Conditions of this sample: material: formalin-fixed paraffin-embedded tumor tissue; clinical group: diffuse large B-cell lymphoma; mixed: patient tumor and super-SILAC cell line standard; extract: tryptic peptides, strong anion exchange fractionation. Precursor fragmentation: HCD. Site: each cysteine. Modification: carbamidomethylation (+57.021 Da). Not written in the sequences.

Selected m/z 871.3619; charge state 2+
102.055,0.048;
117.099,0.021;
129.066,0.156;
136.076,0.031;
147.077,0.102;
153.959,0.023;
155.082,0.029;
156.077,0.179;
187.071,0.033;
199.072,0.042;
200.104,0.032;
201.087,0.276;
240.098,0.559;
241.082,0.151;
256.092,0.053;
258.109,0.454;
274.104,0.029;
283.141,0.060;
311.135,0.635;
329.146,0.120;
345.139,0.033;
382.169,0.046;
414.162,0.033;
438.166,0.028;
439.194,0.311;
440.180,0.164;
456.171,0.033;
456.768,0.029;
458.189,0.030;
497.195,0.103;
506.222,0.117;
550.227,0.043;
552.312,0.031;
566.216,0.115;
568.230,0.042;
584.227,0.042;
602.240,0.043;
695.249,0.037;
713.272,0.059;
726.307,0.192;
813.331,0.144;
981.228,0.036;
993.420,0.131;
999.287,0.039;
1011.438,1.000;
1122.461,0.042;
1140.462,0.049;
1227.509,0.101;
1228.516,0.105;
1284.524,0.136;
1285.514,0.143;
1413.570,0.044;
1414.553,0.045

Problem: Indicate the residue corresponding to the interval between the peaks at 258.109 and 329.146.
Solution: Taking the difference yields 71.037, in agreement with alanine (A), residue mass 71.037.

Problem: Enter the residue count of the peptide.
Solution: Number of residues: 17.

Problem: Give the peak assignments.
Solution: 156.08 (y1 +H); 382.17 (y3 +PE); 439.19 (y4 +G); 568.23 (y5 +E); 726.31 (y7 +GT); 813.33 (y8 +S); 1011.44 (y10 +PT); 506.22 (y10(2+)); 1140.46 (y11 +E); 1227.51 (y12 +S); 1284.52 (y13 +G); 1413.57 (y14 +E); 258.11 (b2 +EQ); 329.15 (b3 +A); 458.19 (b4 +E); 602.24 (b6 +GS); 550.23 (y5-H2O); 993.42 (y10-H2O); 1122.46 (y11-H2O); 240.10 (b2-H2O); 241.08 (b2-NH3); 311.14 (b3-H2O); 440.18 (b4-H2O); 497.20 (b5-H2O); 584.23 (b6-H2O); 713.27 (b7-H2O); 1285.51 (b13-H2O); 102.06 (a1); 155.08 (int. GP); 187.07 (int. EG); 200.10 (int. QA); 201.09 (int. AE); 256.09 (int. EGS-H2O); 274.10 (int. EGS); 345.14 (int. AEGS); 1228.52 (y12 M+1)

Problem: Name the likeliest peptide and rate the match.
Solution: EQAEGSEPTSGTEGPEH (0.99)

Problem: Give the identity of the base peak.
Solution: m/z 1011.438 is assigned as y10, that is, the last 10 residues (PTSGTEGPEH), charge 1+.